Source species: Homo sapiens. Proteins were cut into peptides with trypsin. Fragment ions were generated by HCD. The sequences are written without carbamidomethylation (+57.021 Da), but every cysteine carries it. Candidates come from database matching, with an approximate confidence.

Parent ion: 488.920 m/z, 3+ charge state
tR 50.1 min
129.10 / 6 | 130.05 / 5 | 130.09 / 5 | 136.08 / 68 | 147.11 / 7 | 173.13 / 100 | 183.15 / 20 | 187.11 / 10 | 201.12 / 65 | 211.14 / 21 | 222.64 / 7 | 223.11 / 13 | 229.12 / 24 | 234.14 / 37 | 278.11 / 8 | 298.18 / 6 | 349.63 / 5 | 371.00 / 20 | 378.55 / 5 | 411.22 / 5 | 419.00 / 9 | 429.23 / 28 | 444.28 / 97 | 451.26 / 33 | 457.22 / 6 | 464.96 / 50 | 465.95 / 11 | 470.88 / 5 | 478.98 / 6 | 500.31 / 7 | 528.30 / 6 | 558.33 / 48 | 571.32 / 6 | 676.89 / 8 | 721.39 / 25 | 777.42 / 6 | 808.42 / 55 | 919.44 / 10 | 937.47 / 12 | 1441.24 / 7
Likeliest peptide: SLLDVESYNPLSK (prob. 90%)
Mods: none
Formula: C65H105N15O23
Explained intensity: 75%
Observed mass: 1463.738 Da
Residues the ladder does not order: S1-L2, L3-D4, P10-L11
Peaks accounted for:
- 129.10: y1-H2O
- 130.09: y1-NH3
- 136.08: immonium Y
- 147.11: y1
- 173.13: a2
- 183.15: PL-CO internal
- 201.12: b2
- 211.14: PL internal
- 222.64: y4^2
- 229.12: LD internal
- 234.14: y2
- 278.11: YN internal
- 298.18: PLS internal
- 411.22: b4-H2O
- 429.23: b4
- 444.28: y4
- 500.31: a5
- 528.30: b5
- 558.33: y5
- 721.39: y6
- 808.42: y7
- 937.47: y8